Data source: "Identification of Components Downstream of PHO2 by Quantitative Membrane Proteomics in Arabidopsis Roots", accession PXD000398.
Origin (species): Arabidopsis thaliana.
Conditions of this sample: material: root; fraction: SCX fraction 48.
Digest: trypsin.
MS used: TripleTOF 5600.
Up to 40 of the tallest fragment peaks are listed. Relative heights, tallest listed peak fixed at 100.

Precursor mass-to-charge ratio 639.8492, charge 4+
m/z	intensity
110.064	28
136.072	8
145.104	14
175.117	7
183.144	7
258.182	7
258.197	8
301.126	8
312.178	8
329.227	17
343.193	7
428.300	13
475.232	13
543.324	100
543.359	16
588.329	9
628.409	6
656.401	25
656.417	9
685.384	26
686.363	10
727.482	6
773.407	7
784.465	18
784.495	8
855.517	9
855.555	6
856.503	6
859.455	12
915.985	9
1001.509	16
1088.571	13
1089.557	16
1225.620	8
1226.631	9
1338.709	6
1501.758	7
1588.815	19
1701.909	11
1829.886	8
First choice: [iTRAQ4plex]-IAVDIAGALSYLHSAASSPIYHR
Reliability: firm
Chemical formula: C113[13C]3H182N31[15N]O33; Backbone bonds with an ion: 18 of 22; Neutral mass: 2555.368 Da; Stretches of unproven order: A6-G7, H13-S14
Fragment ions: 175.117 = y1 +R, 312.178 = y2 +H, 475.232 = y3 +Y, 588.329 = y4 +I, 685.384 = y5 +P, 343.193 = y5²⁺, 859.455 = y7 +SS, 1001.509 = y9 +AA, 1225.620 = y11 +HS, 1338.709 = y12 +L, 1501.758 = y13 +Y, 1588.815 = y14 +S, 258.197 = b1 +[iTRAQ4plex]-I, 329.227 = b2 +A, 428.300 = b3 +V, 543.324 = b4 +D, 656.417 = b5 +I, 784.465 = b7 +AG, 855.517 = b8 +A, 1226.631 = y11 isotope